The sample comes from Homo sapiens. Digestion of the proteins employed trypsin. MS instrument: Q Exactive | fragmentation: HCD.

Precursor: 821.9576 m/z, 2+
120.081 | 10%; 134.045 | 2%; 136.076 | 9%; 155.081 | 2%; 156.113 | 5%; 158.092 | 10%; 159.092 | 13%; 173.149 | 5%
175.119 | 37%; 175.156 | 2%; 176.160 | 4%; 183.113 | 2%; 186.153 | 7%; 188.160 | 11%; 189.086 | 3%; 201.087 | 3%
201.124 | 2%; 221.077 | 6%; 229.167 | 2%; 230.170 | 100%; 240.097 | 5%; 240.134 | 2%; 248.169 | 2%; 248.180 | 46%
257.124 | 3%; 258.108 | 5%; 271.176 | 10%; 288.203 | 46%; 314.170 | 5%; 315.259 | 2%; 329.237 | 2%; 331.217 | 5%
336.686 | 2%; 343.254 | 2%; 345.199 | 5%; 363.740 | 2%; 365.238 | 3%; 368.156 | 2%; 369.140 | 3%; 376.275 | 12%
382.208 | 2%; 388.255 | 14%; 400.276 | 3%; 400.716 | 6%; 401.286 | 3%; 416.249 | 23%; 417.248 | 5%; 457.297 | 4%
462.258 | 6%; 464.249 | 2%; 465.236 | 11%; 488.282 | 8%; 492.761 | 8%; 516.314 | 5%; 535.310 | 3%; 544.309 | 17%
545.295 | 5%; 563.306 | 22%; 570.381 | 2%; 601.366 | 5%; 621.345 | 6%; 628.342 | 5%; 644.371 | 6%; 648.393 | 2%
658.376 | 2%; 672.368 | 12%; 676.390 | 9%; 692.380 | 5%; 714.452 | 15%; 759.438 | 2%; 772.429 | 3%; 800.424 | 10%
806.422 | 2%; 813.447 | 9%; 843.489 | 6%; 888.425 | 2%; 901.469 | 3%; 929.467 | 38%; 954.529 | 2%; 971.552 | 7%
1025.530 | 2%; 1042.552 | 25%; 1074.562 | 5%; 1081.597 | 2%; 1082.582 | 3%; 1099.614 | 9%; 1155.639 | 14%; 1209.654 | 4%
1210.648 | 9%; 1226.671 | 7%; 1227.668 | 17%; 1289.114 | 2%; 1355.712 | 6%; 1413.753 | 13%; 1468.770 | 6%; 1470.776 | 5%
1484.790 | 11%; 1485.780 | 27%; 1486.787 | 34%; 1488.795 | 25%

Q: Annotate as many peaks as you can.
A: {"y(1) +R": 175.119, "y(2) +L": 288.203, "y(3) +E": 417.248, "y(4) +A": 488.282, "y(5) +I": 601.366, "y(6) +L": 714.452, "y(7) +E": 843.489, "y(8) +Q": 971.552, "y(9) +Q": 1099.614, "y(10) +Q": 1227.668, "b(1) +(tmt)-W": 416.249, "b(2) +Q": 544.309, "b(3) +Q": 672.368, "b(4) +Q": 800.424, "b(5) +E": 929.467, "b(6) +L": 1042.552, "b(7) +I": 1155.639, "b(8) +A": 1226.671, "b(9) +E": 1355.712, "y(1)-17": 158.092, "y(2)-17": 271.176, "y(8)-17": 954.529, "y(9)-18": 1081.597, "y(9)-17": 1082.582, "y(10)-17": 1210.648, "b(6)-17": 1025.530, "b(8)-17": 1209.654, "a(1)": 388.255, "a(2)": 516.314, "a(3)": 644.371, "a(4)": 772.429, "a(5)": 901.469, "precursor-17(2+)": 813.447, "internal AE": 201.087, "internal QE-18": 240.097, "internal QQ": 257.124, "internal QE": 258.108, "internal IAE": 314.170, "immonium W": 159.092, "tag ion": 230.170}

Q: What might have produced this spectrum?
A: (tmt)-WQQQELIAELR
Conf.: 0.99

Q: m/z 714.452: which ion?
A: Peak m/z 714.452 -> y(6): the last 6 residues (LIAELR), charge 1+.

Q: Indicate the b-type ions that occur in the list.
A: b1, b2, b3, b4, b5, b6, b7, b8 and b9.

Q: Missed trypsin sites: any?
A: Missed cleavages: none.